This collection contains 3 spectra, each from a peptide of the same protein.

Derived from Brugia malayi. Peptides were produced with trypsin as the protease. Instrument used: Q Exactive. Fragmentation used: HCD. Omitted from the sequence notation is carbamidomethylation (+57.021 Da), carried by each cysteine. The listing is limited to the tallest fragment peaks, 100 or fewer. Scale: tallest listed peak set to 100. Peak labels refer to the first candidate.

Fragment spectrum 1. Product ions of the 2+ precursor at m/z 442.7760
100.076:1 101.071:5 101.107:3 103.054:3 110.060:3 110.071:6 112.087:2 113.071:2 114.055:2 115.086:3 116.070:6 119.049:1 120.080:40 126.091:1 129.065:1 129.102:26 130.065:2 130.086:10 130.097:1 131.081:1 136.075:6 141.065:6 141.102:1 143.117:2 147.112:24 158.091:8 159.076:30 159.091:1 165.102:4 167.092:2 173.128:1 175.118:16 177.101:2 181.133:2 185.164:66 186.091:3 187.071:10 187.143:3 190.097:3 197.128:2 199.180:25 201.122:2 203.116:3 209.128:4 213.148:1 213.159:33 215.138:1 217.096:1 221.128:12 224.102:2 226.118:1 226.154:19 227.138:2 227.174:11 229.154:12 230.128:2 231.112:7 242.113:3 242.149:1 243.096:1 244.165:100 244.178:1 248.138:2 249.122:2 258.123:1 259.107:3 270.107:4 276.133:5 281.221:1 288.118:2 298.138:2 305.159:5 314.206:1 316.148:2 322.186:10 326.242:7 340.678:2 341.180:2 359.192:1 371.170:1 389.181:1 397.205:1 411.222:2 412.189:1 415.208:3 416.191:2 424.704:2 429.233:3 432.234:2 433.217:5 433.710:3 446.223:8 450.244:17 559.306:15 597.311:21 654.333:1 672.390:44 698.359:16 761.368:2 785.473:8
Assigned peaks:
| m/z | ion |
|---|---|
| 147.112 | y1 |
| 244.165 | y2 |
| 359.192 | y3 |
| 446.223 | y4 |
| 559.306 | y5 |
| 672.390 | y6 |
| 785.473 | y7 |
| 213.159 | b2 |
| 326.242 | b3 |
| 129.102 | y1-H2O |
| 130.086 | y1-NH3 |
| 226.154 | y2-H2O |
| 227.138 | y2-NH3 |
| 341.180 | y3-H2O |
| 185.164 | a2 |
| 173.128 | internal IS-CO |
| 199.180 | internal LL-CO |
| 201.122 | internal IS |
| 227.174 | internal LL |
| 298.138 | internal ISD-H2O |
| 314.206 | internal LIS |
| 316.148 | internal ISD |
| 429.233 | internal LISD |
| 101.107 | Imm-K |
Potential peptides:
1) VLLISDPK - firm

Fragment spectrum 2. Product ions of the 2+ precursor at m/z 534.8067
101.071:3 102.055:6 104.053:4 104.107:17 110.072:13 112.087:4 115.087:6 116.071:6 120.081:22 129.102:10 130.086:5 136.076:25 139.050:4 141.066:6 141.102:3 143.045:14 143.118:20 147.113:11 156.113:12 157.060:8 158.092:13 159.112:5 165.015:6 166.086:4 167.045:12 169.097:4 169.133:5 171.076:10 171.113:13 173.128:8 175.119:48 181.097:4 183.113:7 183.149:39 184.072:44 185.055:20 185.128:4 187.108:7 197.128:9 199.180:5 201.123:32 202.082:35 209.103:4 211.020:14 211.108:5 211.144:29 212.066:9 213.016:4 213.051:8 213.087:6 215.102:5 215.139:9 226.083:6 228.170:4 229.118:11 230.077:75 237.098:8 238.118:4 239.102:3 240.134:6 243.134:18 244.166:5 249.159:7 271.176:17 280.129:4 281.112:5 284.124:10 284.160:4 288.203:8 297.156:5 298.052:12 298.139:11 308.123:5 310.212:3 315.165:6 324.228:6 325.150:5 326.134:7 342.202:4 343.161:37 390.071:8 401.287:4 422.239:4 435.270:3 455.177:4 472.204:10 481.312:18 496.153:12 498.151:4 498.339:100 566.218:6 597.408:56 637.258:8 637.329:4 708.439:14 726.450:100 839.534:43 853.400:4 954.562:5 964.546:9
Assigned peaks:
| m/z | ion |
|---|---|
| 175.119 | y1 |
| 288.203 | y2 |
| 401.287 | y3 |
| 498.339 | y4 |
| 597.408 | y5 |
| 726.450 | y6 |
| 839.534 | y7 |
| 954.562 | y8 |
| 230.077 | b2 |
| 343.161 | b3 |
| 472.204 | b4 |
| 158.092 | y1-NH3 |
| 271.176 | y2-NH3 |
| 481.312 | y4-NH3 |
| 708.439 | y6-H2O |
| 212.066 | b2-H2O |
| 213.051 | b2-NH3 |
| 325.150 | b3-H2O |
| 326.134 | b3-NH3 |
| 455.177 | b4-NH3 |
| 202.082 | a2 |
| 315.165 | a3 |
| 169.133 | internal VP-CO |
| 183.149 | internal PI-CO |
| 197.128 | internal VP |
| 201.123 | internal DI-CO |
| 211.144 | internal PI |
| 215.139 | internal IE-CO |
| 229.118 | internal DI |
| 243.134 | internal IE |
| 310.212 | internal VPI |
| 324.228 | internal PIL |
| 342.202 | internal IEV |
| 102.055 | Imm-E |
| 112.087 | Imm-R-NH3 |
Potential peptides:
1) NDIEVPILR - firm

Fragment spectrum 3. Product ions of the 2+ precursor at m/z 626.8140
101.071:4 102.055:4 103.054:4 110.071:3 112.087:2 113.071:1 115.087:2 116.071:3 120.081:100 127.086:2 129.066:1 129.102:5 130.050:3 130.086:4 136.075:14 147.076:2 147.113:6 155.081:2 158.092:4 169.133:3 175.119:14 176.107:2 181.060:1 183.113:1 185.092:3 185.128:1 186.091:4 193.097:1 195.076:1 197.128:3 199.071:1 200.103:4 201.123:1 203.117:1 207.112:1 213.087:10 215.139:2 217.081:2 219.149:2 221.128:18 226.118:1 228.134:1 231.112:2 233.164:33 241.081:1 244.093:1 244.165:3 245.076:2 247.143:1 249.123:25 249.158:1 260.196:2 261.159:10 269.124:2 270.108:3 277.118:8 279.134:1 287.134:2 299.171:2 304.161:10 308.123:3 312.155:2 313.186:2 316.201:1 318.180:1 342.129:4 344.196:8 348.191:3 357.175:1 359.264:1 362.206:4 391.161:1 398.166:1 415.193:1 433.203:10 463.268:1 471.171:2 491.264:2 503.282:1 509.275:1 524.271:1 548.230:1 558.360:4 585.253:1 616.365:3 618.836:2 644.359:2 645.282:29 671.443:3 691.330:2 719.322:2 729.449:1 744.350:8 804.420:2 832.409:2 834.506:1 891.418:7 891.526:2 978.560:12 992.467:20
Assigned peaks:
| m/z | ion |
|---|---|
| 175.119 | y1 |
| 304.161 | y2 |
| 433.203 | y3 |
| 548.230 | y4 |
| 645.282 | y5 |
| 744.350 | y6 |
| 891.418 | y7 |
| 992.467 | y8 |
| 261.159 | b2 |
| 362.206 | b3 |
| 509.275 | b4 |
| 158.092 | y1-NH3 |
| 287.134 | y2-NH3 |
| 415.193 | y3-H2O |
| 344.196 | b3-H2O |
| 491.264 | b4-H2O |
| 233.164 | a2 |
| 169.133 | internal VP-CO |
| 185.092 | internal PD-CO |
| 197.128 | internal VP |
| 213.087 | internal PD |
| 215.139 | internal IT |
| 217.081 | internal DE-CO |
| 219.149 | internal FV-CO |
| 221.128 | internal TF-CO |
| 231.112 | internal TF-H2O |
| 245.076 | internal DE |
| 247.143 | internal FV |
| 249.123 | internal TF |
| 312.155 | internal VPD |
| 342.129 | internal PDE |
| 348.191 | internal TFV |
| 471.171 | internal PDEE |
| 102.055 | Imm-E |
| 112.087 | Imm-R-NH3 |
| 120.081 | Imm-F |
Potential peptides:
1) FITFVPDEER - firm

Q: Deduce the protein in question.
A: Bm13793 (Bm13793, A0A0H5S100).

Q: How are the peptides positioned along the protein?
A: VLLISDPK (90-97), FITFVPDEER (667-676), NDIEVPILR (939-947).

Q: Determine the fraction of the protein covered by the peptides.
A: Coverage = 27/1040 residues = 3%.